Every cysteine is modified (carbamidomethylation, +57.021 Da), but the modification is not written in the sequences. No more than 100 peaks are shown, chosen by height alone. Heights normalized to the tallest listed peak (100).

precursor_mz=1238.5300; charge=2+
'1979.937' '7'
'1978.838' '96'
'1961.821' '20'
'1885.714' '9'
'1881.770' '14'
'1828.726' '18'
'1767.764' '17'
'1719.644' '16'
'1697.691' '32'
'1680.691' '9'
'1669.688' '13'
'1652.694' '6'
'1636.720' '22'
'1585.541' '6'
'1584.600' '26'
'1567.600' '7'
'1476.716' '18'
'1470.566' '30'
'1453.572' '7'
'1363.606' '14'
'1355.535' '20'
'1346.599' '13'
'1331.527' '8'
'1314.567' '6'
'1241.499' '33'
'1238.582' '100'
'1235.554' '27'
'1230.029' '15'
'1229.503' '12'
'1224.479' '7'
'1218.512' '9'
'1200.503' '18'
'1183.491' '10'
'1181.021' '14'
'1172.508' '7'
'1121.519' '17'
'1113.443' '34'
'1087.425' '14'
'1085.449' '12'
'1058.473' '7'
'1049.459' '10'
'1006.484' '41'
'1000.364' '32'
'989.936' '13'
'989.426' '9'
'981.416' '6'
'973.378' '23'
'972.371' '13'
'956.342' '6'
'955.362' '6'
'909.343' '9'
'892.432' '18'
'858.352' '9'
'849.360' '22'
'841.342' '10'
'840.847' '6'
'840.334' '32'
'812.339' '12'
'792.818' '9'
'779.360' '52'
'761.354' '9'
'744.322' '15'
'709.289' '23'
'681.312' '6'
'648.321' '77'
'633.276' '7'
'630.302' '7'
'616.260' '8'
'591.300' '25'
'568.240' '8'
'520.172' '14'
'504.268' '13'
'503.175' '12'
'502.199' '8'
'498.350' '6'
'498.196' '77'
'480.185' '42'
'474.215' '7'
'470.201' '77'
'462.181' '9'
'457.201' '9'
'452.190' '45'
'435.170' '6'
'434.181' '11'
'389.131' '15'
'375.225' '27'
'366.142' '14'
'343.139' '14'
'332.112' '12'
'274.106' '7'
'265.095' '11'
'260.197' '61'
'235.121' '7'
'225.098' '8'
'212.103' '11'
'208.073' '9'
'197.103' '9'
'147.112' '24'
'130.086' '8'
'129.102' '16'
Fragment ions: y1+ +K (147.11); y2+ +L (260.20); y3+ +D (375.23); y4+ +E (504.27); y5+ +S (591.30); y6+ +G (648.32); y7+ +M (779.36); y8+ +L (892.43); y9+ +N (1006.48); y10+ +D (1121.52); y11+ +N (1235.55); y12+ +Q (1363.61); y13+ +L (1476.72); y14+ +C (1636.72); y15+ +M (1767.76); y17+ +PN (1978.84); y17++ (989.94); y18++ +H (1058.47); y21++ +GTS (1181.02); b3+ +DGT (274.11); b5+ +SH (498.20); b7+ +PN (709.29); b8+ +M (840.33); b9+ +C (1000.36); b10+ +L (1113.44); b11+ +Q (1241.50); b12+ +N (1355.54); b13+ +D (1470.57); b14+ +N (1584.60); b14++ (792.82); b15+ +L (1697.69); b15++ (849.36); b16+ +M (1828.73); y1-H2O+ (129.10); y1-NH3+ (130.09); y6-H2O+ (630.30); y7-H2O+ (761.35); y11-NH3+ (1218.51); y12-NH3+ (1346.60); y17-NH3+ (1961.82); y17-NH3++ (981.42); y18-H2O++ (1049.46); y21-NH3++ (1172.51); b5-H2O+ (480.19); b11-NH3+ (1224.48); b13-NH3+ (1453.57); b14-NH3+ (1567.60); b15-NH3+ (1680.69); b15-NH3++ (840.85); a5+ (470.20); a8+ (812.34); a9+ (972.37); a10+ (1085.45); prec-H2O++ (1229.50); prec-NH3++ (1230.03); SH-CO internal (197.10); PN internal (212.10); SH internal (225.10); HP internal (235.12); SED internal (332.11); GSED internal (389.13); NDNL internal (457.20); PNMC internal (503.18); PNMCL internal (616.26); b15-NH3++ isotope (841.34)
Putative IDs:
  DGTSHPNMCLQNDNLMGSEDLK [0.99]
PTMs: only the fixed ones | Formula: C98H158N30O39S3 | Precursor error: -0.4 ppm | Matched intensity: 74% | Cleavages seen: 19 of 21 | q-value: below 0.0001 | From protein: Pyrethroid hydrolase Ces2e (Ces2e, Q8BK48) | Measured neutral mass: 2475.045 Da | Residues the ladder does not order: G2-T3, P6-N7

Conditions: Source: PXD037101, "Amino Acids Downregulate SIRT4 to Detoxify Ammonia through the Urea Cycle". The sample analysed here came from Mus musculus. Recorded for this sample: material: liver; extract: carbamyl-lysine peptide immunoenrichment. The proteins were cleaved with trypsin. Instrument = Orbitrap Fusion Lumos; fragmentation = HCD.